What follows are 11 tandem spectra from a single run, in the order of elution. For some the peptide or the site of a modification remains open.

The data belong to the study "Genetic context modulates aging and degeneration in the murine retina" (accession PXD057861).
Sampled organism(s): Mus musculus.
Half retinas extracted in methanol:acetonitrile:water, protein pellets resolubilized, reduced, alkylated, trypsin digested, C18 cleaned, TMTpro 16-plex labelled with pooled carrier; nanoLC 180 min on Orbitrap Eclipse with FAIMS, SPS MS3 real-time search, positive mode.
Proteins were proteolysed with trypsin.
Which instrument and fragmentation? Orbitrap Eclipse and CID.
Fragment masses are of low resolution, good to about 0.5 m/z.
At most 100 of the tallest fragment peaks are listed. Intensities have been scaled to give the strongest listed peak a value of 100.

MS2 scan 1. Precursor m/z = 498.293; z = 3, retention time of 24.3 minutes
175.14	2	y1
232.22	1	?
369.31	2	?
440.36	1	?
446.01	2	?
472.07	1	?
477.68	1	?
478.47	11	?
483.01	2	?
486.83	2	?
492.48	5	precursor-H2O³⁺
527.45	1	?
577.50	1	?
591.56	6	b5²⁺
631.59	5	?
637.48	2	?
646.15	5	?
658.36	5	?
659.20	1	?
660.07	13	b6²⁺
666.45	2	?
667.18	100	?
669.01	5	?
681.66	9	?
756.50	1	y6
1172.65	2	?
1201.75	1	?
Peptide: [TMTpro]-K[TMTpro]ANMQHR [70%]

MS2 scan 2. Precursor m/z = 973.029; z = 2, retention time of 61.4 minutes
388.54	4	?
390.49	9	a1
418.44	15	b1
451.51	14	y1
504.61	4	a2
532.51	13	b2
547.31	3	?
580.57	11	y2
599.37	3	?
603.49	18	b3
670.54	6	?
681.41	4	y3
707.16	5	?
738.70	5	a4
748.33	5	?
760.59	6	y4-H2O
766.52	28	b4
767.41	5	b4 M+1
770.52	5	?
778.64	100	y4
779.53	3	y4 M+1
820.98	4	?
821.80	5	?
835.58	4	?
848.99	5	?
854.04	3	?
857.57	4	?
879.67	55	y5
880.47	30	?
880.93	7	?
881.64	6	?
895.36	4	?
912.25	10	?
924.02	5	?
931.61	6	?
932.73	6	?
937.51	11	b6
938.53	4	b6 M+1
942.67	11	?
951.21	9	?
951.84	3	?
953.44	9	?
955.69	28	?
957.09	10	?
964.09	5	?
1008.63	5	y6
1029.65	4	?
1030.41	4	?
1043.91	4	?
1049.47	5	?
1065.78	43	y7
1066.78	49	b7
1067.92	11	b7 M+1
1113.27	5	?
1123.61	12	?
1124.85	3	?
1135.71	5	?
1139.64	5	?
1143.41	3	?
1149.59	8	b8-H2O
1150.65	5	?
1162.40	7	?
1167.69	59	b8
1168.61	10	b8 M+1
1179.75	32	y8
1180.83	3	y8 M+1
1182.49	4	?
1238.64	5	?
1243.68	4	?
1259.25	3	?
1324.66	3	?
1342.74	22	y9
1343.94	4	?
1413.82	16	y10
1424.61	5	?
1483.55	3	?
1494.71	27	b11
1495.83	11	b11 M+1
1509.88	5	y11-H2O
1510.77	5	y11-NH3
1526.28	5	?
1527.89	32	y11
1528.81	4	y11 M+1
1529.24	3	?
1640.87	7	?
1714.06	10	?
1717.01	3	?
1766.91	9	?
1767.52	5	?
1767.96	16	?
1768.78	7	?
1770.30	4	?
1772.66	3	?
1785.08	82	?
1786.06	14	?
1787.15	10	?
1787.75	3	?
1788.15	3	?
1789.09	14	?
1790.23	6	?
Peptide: [TMTpro]-INAYNGETPTEK[TMTpro] [99%]
Calculated monoisotopic mass: 1944.0450 Da
Protein's organism: Mus musculus
Termini: one end was not made by the enzyme

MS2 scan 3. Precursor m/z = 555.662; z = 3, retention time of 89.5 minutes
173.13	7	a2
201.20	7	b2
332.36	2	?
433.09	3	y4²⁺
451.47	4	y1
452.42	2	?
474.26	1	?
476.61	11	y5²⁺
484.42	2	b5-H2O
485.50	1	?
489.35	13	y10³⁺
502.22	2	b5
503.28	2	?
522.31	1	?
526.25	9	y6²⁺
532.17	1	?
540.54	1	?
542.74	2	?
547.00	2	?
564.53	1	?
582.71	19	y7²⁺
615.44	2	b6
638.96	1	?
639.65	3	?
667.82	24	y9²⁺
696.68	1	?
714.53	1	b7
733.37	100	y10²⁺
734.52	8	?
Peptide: TVMGILVSYHIK[TMTpro] [99%]
Calculated monoisotopic mass: 1663.9656 Da
Protein's organism: Mus musculus

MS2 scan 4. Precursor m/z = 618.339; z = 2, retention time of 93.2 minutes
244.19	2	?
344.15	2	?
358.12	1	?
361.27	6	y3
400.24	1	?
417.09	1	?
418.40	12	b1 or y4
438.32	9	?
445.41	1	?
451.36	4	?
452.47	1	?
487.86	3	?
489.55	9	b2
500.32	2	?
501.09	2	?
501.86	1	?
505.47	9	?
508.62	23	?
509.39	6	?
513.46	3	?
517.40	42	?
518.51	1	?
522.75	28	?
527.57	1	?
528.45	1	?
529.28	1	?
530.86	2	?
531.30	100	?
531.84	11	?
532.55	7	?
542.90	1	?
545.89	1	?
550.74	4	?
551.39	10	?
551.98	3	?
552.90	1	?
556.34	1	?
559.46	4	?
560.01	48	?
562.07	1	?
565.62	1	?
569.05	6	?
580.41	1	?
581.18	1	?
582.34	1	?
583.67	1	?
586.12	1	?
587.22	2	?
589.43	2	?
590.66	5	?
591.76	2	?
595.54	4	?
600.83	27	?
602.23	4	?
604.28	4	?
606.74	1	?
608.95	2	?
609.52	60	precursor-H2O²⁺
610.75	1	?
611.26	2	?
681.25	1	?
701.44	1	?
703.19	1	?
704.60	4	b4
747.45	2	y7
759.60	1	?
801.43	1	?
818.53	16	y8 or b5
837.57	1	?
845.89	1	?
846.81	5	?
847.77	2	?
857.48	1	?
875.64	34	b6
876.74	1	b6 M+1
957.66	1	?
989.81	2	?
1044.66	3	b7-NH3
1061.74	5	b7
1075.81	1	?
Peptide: [TMTpro]-LAQSNGWGV [98%]
Calculated monoisotopic mass: 1234.6631 Da
Termini: one end was not made by the enzyme

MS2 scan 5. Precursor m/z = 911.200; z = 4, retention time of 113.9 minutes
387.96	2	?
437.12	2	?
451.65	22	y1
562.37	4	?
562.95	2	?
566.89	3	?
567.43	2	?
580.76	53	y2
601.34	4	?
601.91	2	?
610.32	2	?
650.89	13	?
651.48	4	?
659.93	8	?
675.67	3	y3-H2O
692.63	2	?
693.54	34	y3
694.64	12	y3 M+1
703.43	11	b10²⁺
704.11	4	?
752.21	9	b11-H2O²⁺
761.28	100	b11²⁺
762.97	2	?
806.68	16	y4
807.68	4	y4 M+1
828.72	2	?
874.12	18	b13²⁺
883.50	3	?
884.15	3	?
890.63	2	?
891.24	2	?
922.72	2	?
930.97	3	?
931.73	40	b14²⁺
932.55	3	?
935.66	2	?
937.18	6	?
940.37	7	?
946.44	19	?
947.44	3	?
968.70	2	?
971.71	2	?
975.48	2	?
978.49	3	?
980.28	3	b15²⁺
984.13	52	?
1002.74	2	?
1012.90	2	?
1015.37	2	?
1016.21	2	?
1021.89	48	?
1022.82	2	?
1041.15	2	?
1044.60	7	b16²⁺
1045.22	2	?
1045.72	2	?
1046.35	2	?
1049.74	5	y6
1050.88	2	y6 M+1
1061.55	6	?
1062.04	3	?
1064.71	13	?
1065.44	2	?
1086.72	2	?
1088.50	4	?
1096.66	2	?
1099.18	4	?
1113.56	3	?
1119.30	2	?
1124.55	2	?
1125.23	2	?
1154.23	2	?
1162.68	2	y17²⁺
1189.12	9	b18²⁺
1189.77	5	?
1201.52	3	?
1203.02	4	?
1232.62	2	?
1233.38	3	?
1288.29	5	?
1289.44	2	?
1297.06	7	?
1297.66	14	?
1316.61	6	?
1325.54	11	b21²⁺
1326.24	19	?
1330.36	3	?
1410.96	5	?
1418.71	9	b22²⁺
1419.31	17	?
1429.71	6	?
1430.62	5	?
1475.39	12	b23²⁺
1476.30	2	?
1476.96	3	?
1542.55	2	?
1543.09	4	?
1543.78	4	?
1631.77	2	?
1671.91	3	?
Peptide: [TMTpro]-YLHTALESVSN[Deamidated]PEDPEC[Carbamidomethyl]ESEGWLLEK[TMTpro] [98%]
Calculated monoisotopic mass: 3640.7740 Da
Protein's organism: Mus musculus

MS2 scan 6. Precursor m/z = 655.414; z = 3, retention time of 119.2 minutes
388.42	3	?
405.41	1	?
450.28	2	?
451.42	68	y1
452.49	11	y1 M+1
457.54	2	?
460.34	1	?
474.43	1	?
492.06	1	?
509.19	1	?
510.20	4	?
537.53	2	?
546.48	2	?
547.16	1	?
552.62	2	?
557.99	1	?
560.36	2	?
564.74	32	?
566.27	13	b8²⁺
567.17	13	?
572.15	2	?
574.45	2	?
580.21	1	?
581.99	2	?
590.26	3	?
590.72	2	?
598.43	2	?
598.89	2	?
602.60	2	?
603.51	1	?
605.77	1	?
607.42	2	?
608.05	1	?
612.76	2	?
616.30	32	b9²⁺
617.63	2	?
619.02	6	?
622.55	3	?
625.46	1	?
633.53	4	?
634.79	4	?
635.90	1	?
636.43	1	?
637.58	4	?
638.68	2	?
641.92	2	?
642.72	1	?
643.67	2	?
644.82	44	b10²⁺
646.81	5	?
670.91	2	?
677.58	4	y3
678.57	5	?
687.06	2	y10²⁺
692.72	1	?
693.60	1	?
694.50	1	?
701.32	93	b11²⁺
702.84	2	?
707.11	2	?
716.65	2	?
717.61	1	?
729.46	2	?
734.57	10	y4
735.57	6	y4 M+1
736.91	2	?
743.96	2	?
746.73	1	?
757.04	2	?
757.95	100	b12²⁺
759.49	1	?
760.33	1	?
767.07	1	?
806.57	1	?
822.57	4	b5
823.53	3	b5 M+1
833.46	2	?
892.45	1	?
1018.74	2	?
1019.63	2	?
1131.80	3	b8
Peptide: [TMTpro]-SSLTEPVIVGLLK[TMTpro] [99%]
Calculated monoisotopic mass: 1963.2215 Da
Protein's organism: Mus musculus
Termini: one end was not made by the enzyme

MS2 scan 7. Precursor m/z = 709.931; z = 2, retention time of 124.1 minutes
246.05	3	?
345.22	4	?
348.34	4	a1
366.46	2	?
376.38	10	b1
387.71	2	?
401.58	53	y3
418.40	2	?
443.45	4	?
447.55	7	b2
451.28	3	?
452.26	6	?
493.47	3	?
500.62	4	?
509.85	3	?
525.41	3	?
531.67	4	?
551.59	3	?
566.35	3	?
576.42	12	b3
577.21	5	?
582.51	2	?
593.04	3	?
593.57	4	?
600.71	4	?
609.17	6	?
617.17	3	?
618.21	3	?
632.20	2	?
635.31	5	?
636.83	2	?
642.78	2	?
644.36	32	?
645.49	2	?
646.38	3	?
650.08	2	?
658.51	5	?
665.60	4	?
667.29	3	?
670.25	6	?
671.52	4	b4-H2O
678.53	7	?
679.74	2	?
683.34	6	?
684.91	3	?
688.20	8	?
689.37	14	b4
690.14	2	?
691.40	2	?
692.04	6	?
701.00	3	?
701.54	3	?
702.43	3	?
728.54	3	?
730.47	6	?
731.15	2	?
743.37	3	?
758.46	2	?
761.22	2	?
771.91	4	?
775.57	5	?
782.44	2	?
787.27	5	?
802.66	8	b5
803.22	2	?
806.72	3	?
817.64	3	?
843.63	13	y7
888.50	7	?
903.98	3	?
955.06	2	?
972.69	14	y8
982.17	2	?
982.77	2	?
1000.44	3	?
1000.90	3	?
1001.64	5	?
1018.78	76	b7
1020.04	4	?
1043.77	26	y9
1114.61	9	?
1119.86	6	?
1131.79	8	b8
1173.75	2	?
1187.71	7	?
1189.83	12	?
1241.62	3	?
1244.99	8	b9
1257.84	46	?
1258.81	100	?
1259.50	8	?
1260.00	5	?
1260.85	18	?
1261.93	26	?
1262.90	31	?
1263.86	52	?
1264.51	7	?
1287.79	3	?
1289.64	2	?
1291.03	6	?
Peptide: [TMTpro]-AAEIITDLLR [99%]
Calculated monoisotopic mass: 1417.8465 Da
Protein's organism: Mus musculus
Termini: one end was not made by the enzyme

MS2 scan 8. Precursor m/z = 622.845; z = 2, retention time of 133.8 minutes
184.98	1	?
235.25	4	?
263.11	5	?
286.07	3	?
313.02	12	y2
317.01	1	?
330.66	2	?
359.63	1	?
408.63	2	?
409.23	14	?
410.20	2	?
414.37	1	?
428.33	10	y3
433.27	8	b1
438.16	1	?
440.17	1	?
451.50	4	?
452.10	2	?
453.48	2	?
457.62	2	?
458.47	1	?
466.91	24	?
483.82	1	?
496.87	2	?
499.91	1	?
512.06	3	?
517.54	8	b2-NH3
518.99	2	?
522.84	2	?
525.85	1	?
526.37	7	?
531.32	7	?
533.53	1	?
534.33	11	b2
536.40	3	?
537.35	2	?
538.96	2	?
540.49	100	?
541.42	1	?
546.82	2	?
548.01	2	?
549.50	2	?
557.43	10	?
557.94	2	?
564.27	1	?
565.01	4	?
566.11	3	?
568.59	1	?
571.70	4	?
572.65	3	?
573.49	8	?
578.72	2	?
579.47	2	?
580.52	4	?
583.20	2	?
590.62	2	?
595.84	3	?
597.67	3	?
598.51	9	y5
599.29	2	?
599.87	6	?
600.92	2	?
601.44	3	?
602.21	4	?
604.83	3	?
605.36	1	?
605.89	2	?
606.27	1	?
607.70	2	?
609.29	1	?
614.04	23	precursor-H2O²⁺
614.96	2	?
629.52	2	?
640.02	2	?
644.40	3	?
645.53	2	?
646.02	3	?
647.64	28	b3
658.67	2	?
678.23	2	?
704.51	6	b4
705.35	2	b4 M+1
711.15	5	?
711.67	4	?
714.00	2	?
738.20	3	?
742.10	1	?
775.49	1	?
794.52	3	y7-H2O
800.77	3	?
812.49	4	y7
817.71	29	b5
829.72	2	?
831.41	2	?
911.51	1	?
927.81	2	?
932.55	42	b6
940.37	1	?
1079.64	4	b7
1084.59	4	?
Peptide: [TMTpro]-QTIGLDFF [99%]
Calculated monoisotopic mass: 1243.6773 Da
Protein's organism: Mus musculus
Termini: one end was not made by the enzyme

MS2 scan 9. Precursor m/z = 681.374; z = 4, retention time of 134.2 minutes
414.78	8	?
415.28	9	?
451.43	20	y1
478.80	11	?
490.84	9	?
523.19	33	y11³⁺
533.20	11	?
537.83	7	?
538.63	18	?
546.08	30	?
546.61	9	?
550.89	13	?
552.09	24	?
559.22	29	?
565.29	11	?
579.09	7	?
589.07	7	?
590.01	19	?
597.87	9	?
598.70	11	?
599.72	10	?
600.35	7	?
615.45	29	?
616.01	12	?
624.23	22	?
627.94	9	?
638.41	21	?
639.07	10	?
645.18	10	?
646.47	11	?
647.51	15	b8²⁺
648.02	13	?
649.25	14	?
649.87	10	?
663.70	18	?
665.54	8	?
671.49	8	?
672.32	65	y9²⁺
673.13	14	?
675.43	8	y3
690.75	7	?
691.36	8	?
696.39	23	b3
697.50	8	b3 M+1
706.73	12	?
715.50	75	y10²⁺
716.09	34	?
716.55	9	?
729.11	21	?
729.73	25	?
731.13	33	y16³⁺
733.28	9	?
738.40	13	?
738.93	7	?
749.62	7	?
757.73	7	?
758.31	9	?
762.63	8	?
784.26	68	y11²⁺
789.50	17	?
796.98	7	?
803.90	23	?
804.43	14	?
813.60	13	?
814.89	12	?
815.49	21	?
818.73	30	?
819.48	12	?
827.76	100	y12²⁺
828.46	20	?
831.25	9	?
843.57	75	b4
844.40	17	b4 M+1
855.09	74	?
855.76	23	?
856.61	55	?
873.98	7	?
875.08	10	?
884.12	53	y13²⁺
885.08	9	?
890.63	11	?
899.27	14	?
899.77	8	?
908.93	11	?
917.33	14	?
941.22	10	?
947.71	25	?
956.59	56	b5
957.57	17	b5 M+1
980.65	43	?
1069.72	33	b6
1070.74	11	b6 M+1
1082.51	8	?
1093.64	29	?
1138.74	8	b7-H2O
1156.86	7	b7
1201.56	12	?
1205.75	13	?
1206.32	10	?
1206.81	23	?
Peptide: [TMTpro]-LDYFLLSHSLLPALC[Carbamidomethyl]DSK[TMTpro], carrying a sodium ion in place of a proton (+21.982 Da) at an undetermined site [90%]
Protein's organism: Mus musculus

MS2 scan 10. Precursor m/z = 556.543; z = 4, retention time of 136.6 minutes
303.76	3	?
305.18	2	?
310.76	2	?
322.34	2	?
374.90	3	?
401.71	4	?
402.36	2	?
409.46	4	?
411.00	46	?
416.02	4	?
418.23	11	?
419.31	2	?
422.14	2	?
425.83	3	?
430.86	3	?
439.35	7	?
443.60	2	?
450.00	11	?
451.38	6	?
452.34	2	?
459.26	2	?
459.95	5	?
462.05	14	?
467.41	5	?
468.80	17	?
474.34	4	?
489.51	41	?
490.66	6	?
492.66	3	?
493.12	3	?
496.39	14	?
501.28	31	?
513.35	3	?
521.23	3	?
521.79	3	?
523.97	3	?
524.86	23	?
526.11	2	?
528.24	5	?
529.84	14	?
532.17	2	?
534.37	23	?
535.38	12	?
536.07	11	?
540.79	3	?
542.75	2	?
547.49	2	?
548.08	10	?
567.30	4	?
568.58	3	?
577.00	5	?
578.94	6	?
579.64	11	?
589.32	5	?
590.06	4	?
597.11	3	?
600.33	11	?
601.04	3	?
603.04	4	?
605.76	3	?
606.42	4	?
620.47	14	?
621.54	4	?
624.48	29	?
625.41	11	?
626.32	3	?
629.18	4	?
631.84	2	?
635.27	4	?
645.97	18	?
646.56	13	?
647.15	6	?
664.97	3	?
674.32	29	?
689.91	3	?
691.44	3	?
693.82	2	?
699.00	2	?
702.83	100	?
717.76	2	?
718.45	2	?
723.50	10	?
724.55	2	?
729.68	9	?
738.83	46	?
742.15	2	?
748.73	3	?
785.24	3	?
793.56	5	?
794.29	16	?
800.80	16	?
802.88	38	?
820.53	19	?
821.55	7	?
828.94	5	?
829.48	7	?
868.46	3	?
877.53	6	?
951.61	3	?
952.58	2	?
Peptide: no reliable match

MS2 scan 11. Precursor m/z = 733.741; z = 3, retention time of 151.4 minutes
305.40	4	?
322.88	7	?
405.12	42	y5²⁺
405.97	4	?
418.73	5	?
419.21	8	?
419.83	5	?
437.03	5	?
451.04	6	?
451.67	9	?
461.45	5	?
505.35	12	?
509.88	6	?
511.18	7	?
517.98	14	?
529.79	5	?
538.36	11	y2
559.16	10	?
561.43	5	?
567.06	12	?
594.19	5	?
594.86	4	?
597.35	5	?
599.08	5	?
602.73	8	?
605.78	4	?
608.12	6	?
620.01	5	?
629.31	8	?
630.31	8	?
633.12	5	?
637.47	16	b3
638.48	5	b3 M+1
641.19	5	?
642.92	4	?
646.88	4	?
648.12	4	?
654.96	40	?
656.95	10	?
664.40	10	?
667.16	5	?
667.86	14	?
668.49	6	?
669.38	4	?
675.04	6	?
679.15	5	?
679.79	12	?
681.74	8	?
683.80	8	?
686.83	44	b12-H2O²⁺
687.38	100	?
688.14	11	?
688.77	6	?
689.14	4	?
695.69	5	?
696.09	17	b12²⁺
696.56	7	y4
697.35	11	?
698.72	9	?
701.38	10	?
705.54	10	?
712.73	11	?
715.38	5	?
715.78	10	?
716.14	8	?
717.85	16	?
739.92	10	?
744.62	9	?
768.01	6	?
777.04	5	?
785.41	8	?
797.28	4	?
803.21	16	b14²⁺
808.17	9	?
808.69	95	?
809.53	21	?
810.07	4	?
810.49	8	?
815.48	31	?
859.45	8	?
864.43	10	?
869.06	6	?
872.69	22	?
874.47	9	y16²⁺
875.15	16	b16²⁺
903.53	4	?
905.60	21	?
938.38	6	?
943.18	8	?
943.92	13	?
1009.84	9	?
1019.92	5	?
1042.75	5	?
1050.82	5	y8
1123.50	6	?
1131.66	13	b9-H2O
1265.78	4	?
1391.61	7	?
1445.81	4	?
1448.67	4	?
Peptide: [TMTpro]-FQGMPGIGGSPGITGSK[TMTpro] [65%]